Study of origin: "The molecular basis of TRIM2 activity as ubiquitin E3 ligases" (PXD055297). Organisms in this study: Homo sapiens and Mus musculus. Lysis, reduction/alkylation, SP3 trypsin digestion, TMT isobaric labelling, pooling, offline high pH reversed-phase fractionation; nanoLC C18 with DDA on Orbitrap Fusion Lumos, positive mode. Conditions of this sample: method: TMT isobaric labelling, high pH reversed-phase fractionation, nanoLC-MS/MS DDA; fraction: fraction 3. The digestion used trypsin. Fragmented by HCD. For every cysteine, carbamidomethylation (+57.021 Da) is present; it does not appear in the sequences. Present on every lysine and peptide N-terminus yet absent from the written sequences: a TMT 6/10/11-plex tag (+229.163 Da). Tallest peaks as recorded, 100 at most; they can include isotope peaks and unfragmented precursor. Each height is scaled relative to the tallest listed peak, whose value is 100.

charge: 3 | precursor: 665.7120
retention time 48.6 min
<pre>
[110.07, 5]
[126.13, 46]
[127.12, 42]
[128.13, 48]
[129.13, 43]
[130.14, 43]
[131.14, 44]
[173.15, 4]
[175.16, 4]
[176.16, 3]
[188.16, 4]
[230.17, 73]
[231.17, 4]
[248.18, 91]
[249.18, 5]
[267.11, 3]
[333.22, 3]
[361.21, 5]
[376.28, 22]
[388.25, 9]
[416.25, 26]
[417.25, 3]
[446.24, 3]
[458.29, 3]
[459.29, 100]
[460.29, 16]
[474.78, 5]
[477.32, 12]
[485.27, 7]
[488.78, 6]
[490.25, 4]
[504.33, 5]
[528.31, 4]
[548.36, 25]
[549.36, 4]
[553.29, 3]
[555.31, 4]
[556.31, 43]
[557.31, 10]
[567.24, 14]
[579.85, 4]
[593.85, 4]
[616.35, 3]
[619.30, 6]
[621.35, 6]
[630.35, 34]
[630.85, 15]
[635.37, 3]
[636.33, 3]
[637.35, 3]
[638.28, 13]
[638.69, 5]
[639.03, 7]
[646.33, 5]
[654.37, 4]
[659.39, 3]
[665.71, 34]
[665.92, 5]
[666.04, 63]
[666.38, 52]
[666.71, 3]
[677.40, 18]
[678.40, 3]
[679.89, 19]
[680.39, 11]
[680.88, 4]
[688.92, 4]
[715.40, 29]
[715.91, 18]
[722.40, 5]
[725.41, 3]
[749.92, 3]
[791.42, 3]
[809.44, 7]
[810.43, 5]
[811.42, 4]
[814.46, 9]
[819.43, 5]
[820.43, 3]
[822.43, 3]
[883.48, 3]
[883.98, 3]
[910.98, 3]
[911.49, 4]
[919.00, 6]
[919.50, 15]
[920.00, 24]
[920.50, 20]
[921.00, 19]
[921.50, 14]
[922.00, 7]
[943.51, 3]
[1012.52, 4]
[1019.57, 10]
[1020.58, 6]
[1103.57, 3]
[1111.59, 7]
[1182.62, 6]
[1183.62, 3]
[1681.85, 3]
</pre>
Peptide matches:
* MEEKPLSSMQK [strong, 90%]
Modified residues: only the fixed ones; Elemental formula: C78[13C]12H154N17[15N]3O25S2; Calculated monoisotopic mass: 1994.1149 Da; Intensity explained: 42%; Bond coverage: 8 of 10; Protein: Golgi integral membrane protein 4 (Golim4, Q8BXA1); Observed mass: 1994.114 Da; Residues the ladder does not order: M1-E2, P5-L6
Identified fragments: 376.28 y1 +K; 504.33 y2 +Q; 635.37 y3 +M; 722.40 y4 +S; 809.44 y5 +S; 1019.57 y7 +PL; 688.92 y8^2+ +K; 490.25 b2 +ME; 619.30 b3 +E; 488.78 b4^2+ +K; 593.85 b6^2+ +PL; 680.88 b8^2+ +SS; 333.22 a1; 665.71 precursor^3+; 230.17 tag ion; 126.13 reporter ion; 127.12 reporter ion; 128.13 reporter ion; 129.13 reporter ion; 130.14 reporter ion; 131.14 reporter ion; 231.17 tag ion M+1; 666.04 precursor^3+ M+1; 666.38 precursor^3+ M+2; 666.71 precursor^3+ M+3; 1020.58 y7 M+1